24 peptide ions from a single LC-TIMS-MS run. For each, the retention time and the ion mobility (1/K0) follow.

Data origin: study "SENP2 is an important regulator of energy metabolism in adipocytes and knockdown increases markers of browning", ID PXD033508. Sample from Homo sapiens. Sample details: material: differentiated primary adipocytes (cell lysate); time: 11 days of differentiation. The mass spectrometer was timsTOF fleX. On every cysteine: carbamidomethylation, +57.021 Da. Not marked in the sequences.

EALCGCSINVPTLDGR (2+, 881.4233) RT 39.5 min; 1/K0 = 1.038
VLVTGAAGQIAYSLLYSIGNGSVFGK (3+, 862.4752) RT 80.7 min; 1/K0 = 1.095
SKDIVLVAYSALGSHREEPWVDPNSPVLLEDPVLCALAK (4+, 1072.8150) RT 78.4 min; 1/K0 = 1.184
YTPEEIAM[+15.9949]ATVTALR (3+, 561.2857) RT 66.6 min; 1/K0 = 0.821
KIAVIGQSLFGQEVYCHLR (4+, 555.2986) RT 49.9 min; 1/K0 = 0.799
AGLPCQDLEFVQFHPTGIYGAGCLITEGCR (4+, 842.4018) RT 67.4 min; 1/K0 = 1.058
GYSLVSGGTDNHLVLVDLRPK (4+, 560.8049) RT 44.3 min; 1/K0 = 0.836
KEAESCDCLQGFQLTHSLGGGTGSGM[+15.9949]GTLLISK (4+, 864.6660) RT 44.6 min; 1/K0 = 1.062
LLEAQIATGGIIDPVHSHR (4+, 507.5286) RT 36.2 min; 1/K0 = 0.782
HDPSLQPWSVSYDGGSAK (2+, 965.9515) RT 30.9 min; 1/K0 = 1.103
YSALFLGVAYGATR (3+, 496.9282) RT 56.3 min; 1/K0 = 0.816
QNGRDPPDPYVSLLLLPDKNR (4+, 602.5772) RT 50.3 min; 1/K0 = 0.883
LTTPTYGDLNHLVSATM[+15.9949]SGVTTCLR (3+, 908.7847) RT 57.6 min; 1/K0 = 0.994
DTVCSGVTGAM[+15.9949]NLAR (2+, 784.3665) RT 19.2 min; 1/K0 = 0.999
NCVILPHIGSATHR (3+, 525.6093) RT 19.6 min; 1/K0 = 0.803
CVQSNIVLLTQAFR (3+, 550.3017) RT 64.7 min; 1/K0 = 0.817
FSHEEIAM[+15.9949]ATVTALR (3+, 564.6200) RT 32.1 min; 1/K0 = 0.790
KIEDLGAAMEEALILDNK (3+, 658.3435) RT 64.2 min; 1/K0 = 0.898
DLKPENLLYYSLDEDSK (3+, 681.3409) RT 56.1 min; 1/K0 = 0.835
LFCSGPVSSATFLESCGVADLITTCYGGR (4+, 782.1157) RT 78.9 min; 1/K0 = 1.000
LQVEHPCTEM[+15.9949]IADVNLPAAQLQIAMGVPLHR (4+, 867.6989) RT 60.5 min; 1/K0 = 1.034
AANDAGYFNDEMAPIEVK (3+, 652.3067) RT 43.7 min; 1/K0 = 0.872
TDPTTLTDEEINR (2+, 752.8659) RT 20.3 min; 1/K0 = 0.986
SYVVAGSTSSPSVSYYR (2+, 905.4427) RT 25.6 min; 1/K0 = 1.072